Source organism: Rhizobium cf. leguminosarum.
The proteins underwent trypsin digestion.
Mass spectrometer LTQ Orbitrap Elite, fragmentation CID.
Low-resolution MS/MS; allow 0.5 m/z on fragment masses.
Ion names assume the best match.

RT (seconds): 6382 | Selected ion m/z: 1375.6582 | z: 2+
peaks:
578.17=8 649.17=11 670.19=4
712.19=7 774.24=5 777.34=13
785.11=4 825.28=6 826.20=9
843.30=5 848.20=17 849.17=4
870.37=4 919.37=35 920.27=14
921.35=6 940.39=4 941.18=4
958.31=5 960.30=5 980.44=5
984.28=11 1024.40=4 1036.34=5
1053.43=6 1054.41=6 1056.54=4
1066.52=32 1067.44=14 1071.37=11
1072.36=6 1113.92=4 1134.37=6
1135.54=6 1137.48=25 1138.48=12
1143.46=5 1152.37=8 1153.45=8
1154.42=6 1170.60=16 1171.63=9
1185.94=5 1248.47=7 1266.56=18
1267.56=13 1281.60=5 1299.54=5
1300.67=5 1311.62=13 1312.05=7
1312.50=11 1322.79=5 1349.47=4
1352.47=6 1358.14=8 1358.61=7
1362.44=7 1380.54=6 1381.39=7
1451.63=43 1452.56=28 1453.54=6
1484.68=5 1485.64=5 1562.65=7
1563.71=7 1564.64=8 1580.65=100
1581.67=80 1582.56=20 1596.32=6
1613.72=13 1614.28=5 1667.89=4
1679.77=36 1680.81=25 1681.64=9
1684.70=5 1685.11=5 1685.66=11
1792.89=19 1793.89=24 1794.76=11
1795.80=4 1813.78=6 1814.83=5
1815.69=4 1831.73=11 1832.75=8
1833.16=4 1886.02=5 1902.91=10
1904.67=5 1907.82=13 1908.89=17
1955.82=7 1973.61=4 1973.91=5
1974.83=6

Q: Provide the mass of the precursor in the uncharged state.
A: Subtract 1.00728 from the m/z and multiply the result by 2: 2749.302 Da.

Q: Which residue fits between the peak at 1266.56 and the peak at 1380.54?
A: Difference 113.98, in line with asparagine (N) (residue mass 114.04).

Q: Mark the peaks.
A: 578.17 -> y5 | 649.17 -> y6 +A | 777.34 -> y7 +Q | 919.37 -> y9 +AA | 1066.52 -> y10 +F | 1137.48 -> y11 +A | 1266.56 -> y12 +E | 1380.54 -> y13 +N | 1451.63 -> y14 +A | 1580.65 -> y15 +E | 1679.77 -> y16 +V | 1792.89 -> y17 +L | 1907.82 -> y18 +D | 1311.62 -> y24^2+ | 843.30 -> b8 | 958.31 -> b9 +D | 1071.37 -> b10 +L | 1170.60 -> b11 +V | 1299.54 -> b12 +E | 1484.68 -> b14 +AN | 1613.72 -> b15 +E | 1684.70 -> b16 +A | 1831.73 -> b17 +F | 1902.91 -> b18 +A | 1973.91 -> b19 +A | 1248.47 -> y12-18 | 1562.65 -> y15-18 | 712.19 -> b7-18 | 825.28 -> b8-18 | 826.20 -> b8-17 | 940.39 -> b9-18 | 1053.43 -> b10-18 | 1153.45 -> b11-17 | 1281.60 -> b12-18 | 1813.78 -> b17-18 | 1955.82 -> b19-18 | 920.27 -> y9 M+1 | 1067.44 -> y10 M+1 | 1072.36 -> b10 M+1 | 1138.48 -> y11 M+1 | 1154.42 -> b11-17 M+1 | 1171.63 -> b11 M+1 | 1267.56 -> y12 M+1 | 1300.67 -> b12 M+1 | 1452.56 -> y14 M+1 | 1581.67 -> y15 M+1 | 1680.81 -> y16 M+1 | 1793.89 -> y17 M+1 | 1832.75 -> b17 M+1 | 1908.89 -> y18 M+1 | 1974.83 -> b19 M+1

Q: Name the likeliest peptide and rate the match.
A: AGWSVNDLDLVEANEAFAAQAC(cam)AVTK - 99%